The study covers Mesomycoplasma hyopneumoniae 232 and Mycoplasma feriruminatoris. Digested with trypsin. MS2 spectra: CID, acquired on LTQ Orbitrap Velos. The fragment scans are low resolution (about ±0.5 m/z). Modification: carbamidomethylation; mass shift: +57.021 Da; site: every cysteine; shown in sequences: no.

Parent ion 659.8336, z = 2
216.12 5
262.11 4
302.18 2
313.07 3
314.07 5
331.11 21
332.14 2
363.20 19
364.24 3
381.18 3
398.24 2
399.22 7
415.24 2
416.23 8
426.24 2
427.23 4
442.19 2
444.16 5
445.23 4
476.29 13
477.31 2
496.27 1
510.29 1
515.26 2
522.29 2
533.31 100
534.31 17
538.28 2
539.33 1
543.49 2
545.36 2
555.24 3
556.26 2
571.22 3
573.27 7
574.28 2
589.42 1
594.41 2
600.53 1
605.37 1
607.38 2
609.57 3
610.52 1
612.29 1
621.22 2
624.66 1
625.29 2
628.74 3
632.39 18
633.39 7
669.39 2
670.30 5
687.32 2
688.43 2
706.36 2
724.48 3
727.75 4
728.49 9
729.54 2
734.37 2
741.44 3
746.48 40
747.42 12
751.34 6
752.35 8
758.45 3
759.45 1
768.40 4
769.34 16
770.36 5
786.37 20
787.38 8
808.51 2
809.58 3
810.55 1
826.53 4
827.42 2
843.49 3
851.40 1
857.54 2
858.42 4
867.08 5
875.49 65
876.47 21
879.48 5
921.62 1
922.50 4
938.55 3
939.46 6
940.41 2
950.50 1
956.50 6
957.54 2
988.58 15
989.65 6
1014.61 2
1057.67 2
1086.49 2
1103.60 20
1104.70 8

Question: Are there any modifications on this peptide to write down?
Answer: No, nothing to report.

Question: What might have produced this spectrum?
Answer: TNDIENVGLTSR - 0.99

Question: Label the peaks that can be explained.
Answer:
- 262.11: y2
- 363.20: y3
- 476.29: y4
- 533.31: y5
- 632.39: y6
- 746.48: y7
- 875.49: y8
- 988.58: y9
- 1103.60: y10
- 216.12: b2
- 331.11: b3
- 444.16: b4
- 573.27: b5
- 687.32: b6
- 786.37: b7
- 843.49: b8
- 956.50: b9
- 728.49: y7-H2O
- 857.54: y8-H2O
- 858.42: y8-NH3
- 313.07: b3-H2O
- 314.07: b3-NH3
- 426.24: b4-H2O
- 427.23: b4-NH3
- 555.24: b5-H2O
- 669.39: b6-H2O
- 670.30: b6-NH3
- 768.40: b7-H2O
- 769.34: b7-NH3
- 938.55: b9-H2O
- 939.46: b9-NH3
- 416.23: a4
- 545.36: a5
- 364.24: y3 13C
- 477.31: y4 13C
- 534.31: y5 13C
- 574.28: b5 13C
- 633.39: y6 13C
- 729.54: y7-H2O 13C
- 747.42: y7 13C
- 770.36: b7-NH3 13C
- 787.38: b7 13C
- 876.47: y8 13C
- 940.41: b9-NH3 13C
- 957.54: b9 13C
- 989.65: y9 13C
- 1104.70: y10 13C

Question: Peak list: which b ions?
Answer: b2, b3, b4, b5, b6, b7, b8 and b9.